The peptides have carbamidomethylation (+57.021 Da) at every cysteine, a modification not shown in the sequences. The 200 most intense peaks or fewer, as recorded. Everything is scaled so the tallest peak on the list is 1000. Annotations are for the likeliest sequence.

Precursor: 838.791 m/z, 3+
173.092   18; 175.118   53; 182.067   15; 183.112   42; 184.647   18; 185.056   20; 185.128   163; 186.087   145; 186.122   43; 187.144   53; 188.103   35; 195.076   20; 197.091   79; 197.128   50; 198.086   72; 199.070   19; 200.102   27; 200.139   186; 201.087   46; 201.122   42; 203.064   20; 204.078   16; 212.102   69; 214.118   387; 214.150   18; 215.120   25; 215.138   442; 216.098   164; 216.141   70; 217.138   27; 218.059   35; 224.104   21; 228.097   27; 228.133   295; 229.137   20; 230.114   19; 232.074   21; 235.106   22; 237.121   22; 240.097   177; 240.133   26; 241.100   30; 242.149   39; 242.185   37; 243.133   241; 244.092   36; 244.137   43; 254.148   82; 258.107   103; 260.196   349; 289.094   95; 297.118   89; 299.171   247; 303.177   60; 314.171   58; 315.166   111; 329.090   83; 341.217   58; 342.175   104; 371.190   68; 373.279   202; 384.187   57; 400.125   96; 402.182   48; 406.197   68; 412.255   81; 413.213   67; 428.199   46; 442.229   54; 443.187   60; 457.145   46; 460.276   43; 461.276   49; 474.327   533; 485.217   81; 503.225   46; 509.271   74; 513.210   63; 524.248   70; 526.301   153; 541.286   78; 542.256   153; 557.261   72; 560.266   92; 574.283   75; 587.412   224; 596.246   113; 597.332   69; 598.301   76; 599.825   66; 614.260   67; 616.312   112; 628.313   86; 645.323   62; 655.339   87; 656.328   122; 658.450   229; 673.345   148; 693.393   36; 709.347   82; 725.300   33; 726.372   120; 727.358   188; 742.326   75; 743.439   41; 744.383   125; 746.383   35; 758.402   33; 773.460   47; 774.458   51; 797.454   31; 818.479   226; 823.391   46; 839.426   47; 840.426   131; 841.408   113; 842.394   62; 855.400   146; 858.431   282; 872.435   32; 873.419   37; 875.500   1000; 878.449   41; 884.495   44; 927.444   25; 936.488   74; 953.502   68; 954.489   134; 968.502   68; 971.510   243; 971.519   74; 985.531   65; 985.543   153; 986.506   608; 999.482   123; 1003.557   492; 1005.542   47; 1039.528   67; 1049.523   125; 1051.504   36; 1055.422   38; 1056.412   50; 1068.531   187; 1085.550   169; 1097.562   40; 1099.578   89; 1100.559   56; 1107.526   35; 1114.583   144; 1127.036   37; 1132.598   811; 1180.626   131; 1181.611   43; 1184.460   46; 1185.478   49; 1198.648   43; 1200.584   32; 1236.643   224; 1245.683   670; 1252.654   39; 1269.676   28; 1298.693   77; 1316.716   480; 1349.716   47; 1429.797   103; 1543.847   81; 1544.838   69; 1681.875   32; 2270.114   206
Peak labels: 260.196 y2 +LK, 373.279 y3 +L, 187.144 y3(2+), 474.327 y4 +T, 587.412 y5 +L, 658.450 y6 +A, 818.479 y7 +C, 875.500 y8 +G, 1003.557 y9 +Q, 1132.598 y10 +E, 1245.683 y11 +L, 1316.716 y12 +A, 1429.797 y13 +L, 1543.847 y14 +N, 214.118 b2 +VN, 315.166 b3 +T, 560.266 b6 +SSA, 673.345 b7 +L, 744.383 b8 +A, 858.431 b9 +N, 971.519 b10 +I, 1085.550 b11 +N, 1198.648 b12 +L, 1269.676 b13 +A, 242.185 y2-18, 985.543 y9-18, 1114.583 y10-18, 197.091 b2-17, 384.187 b4-18, 542.256 b6-18, 655.339 b7-18, 656.328 b7-17, 726.372 b8-18, 727.358 b8-17, 840.426 b9-18, 841.408 b9-17, 953.502 b10-18, 954.489 b10-17, 1068.531 b11-17, 1180.626 b12-18, 1181.611 b12-17, 1252.654 b13-17, 186.122 a2, 185.128 int. AL, 186.087 int. AN, 188.103 int. NT-28, 197.128 int. LT-18, 198.086 int. NT-18, 200.139 int. NI-28, 204.078 int. CA-28, 215.138 int. LT, 216.098 int. NT, 218.059 int. GC, 228.133 int. NI, 230.114 int. EQ-28, 232.074 int. CA, 240.097 int. EQ-18, 243.133 int. LE, 258.107 int. EQ, 289.094 int. GCA, 299.171 int. LAN, 314.171 int. ALE, 341.217 int. INL, 342.175 int. NIN, 371.190 int. LEQ, 402.182 int. GCAL, 412.255 int. LANI, 413.213 int. ANIN, 442.229 int. ALEQ, 215.120 b2 iso1, 216.141 int. LT iso1, 229.137 int. NI iso1, 241.100 int. EQ-18 iso1, 244.137 int. LE iso1, 1544.838 y14 iso1
Peptide candidates:
1. VNTSSALANINLALEQGCALTLLK	confident
Molecular formula: C108H188N30O36S
Explained intensity: 66%
Backbone bonds with an ion: 19 of 23
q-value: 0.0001
From protein: IQ motif containing GTPase activating protein 1 (Iqgap1, A0A8I6AJK7)
Species: Rattus norvegicus
Order taken from the database: V1-N2, S4-A6, L23-K24

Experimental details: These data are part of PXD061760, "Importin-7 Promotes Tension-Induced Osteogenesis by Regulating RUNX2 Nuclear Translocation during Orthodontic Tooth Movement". Source species: Rattus norvegicus. Recorded for this sample: material: bone marrow mesenchymal stem cells (lysate); pull-down: anti-IPO7 antibody; extract: immunoprecipitate. enzyme=trypsin. The instrument used was Q Exactive. Processing: isotope clusters collapsed and converted to charge 1; other peaks left as measured.